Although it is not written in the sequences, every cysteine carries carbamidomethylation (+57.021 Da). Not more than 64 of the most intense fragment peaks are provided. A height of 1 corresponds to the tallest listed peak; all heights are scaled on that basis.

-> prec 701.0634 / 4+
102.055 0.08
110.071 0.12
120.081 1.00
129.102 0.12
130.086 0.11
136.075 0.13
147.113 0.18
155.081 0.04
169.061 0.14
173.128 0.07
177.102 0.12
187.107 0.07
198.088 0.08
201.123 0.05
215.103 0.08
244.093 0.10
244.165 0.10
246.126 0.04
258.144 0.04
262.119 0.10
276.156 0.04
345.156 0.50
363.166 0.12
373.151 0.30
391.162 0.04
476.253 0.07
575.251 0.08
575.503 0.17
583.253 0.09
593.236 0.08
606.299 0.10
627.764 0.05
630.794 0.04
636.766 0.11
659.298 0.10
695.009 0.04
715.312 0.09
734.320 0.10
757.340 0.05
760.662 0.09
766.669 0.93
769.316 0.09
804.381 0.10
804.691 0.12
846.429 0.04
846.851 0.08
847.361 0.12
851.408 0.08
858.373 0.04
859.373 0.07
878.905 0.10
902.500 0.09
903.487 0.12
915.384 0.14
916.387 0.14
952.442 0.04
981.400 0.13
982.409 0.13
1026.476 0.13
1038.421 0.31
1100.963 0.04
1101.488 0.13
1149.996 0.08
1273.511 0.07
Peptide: Q[Deamidated]GGFLPGGGSLHSTMTPHGPDADCFEK
Probability: 99%
Lower-ranked matches: none
Modified residues: deamidation on Q1; Bond coverage: 14 of 26; Taxon: Homo sapiens; Precursor neutral mass: 2800.224 Da; Residues whose order the peaks leave open: Q1-G3, G8-L11, S13-T16, P17-H18, P20-D21, A22-D23, C24-F25
Fragment matches: 147.113 (y1), 276.156 (y2), 583.253 (y4), 769.316 (y6), 981.400 (y8), 1038.421 (y9), 636.766 (y11++), 846.851 (y15++), 915.384 (y16++), 715.312 (y20+++), 734.320 (y21+++), 766.669 (y22+++), 244.093 (b3), 391.162 (b4), 129.102 (y1-H2O), 130.086 (y1-NH3), 258.144 (y2-H2O), 627.764 (y11-H2O++), 169.061 (b2-H2O), 373.151 (b4-H2O), 1101.488 (b23-NH3++), 102.055 (a1), 363.166 (a4), 155.081 (int PG), 173.128 (int SL-CO), 201.123 (int SL), 262.119 (int GGF), 110.071 (Imm-H), 120.081 (Imm-F), 982.409 (y8 M+1)

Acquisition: Species of origin: Homo sapiens. Conditions of this sample: method: Q Exactive, LC-MS/MS. The digestion used trypsin. Which fragmentation method? HCD.